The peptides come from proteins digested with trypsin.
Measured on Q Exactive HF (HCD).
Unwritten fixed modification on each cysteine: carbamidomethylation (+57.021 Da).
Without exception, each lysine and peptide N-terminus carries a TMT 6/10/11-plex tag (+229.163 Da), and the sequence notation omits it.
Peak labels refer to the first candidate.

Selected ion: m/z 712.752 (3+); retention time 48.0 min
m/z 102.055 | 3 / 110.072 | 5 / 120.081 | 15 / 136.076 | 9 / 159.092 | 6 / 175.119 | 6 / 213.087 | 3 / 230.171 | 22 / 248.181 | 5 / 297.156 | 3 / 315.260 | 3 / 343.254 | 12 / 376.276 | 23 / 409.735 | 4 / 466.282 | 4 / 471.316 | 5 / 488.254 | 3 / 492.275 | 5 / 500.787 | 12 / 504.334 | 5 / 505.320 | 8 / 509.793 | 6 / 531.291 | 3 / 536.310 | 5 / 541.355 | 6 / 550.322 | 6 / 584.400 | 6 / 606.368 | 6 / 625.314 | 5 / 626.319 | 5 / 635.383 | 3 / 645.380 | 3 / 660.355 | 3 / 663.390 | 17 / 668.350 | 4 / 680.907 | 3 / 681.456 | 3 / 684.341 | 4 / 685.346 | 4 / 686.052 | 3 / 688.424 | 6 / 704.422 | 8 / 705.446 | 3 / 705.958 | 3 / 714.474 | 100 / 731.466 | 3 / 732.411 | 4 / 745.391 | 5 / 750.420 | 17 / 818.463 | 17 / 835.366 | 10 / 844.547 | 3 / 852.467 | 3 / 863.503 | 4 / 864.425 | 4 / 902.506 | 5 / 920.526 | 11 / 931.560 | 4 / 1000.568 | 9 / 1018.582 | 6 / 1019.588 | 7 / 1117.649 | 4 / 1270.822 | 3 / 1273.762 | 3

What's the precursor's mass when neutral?
2135.234 Da [(m/z − 1.00728) × 3].

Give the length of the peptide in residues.
It contains 16 residues.

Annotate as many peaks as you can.
376.28 y1 +K, 505.32 y2 +E, 606.37 y3 +T, 663.39 y4 +G, 750.42 y5 +S, 863.50 y6 +L, 920.53 y7 +G, 1019.59 y8 +V, 343.25 b1 +I, 541.36 b3 +PT, 704.42 b4 +Y, 818.46 b5 +N, 931.56 b6 +I, 1018.58 b7 +S, 1117.65 b8 +V, 645.38 y4-H2O, 732.41 y5-H2O, 902.51 y7-H2O, 1000.57 b7-H2O, 315.26 a1, 102.06 E immonium, 136.08 Y immonium, 230.17 tag ion

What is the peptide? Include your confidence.
IPTYNISVVGLSGTEK (secure, 99%)

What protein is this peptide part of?
Rho GTPase-activating protein 35 (Arhgap35, P81128), residues 11 to 26 (other genes whose proteins hold it: 1).